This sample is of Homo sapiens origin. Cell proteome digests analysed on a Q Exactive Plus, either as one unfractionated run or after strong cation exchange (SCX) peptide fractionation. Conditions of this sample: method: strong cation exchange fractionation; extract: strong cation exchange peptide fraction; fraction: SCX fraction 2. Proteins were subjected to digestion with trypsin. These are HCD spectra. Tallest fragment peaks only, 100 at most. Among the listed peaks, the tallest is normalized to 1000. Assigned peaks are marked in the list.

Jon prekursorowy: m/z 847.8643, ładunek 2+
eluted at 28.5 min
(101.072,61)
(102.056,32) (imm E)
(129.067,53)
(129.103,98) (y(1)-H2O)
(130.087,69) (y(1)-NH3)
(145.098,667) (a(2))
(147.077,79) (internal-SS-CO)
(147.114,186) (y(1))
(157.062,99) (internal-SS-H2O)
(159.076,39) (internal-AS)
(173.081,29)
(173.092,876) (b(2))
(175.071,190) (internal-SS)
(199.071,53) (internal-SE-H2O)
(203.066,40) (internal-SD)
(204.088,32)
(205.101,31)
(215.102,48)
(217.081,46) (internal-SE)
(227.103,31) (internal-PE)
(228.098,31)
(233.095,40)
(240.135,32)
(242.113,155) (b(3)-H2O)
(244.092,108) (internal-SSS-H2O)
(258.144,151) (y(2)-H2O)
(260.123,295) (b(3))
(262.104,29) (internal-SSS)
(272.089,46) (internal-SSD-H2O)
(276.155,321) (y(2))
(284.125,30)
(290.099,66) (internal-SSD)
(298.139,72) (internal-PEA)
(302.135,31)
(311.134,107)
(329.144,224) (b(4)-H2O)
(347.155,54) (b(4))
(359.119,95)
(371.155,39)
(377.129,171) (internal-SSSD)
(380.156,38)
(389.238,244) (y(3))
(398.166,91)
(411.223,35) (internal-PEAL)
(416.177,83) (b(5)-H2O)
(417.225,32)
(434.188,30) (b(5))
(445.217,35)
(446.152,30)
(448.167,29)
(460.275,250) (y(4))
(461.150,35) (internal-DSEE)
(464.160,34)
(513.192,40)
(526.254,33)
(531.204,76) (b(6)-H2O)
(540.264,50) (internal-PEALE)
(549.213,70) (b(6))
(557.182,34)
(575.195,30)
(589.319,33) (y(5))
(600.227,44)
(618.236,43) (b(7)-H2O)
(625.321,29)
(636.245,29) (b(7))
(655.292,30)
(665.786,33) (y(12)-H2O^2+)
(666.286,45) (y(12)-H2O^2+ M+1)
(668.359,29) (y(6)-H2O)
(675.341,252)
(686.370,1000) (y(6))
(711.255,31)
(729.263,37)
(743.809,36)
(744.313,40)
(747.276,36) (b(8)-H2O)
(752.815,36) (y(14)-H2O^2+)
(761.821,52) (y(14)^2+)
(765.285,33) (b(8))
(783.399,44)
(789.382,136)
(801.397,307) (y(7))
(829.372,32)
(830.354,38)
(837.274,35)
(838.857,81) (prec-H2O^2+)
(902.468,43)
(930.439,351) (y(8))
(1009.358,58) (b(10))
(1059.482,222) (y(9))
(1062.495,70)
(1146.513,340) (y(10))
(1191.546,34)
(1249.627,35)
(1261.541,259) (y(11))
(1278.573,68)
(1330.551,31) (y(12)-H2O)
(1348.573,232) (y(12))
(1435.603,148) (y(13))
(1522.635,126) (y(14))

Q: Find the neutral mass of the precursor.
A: (m/z − 1.00728) × 2 = 1693.714 Da.

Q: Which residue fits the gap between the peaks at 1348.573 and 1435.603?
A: The peaks are 87.030 apart, matching serine (S) with residue mass 87.032.

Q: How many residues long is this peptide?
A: Length: 16 residues.

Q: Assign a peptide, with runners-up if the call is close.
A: TASSSDSEEDPEALEK - secure, 99%

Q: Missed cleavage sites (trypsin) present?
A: Zero missed sites.

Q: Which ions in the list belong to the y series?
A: y1, y2, y3, y4, y5, y6, y7, y8, y9, y10, y11, y12, y13 and y14.

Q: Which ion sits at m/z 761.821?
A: m/z 761.821 is identified as y(14)^2+, representing the last 14 residues (SSSDSEEDPEALEK), charge 2+.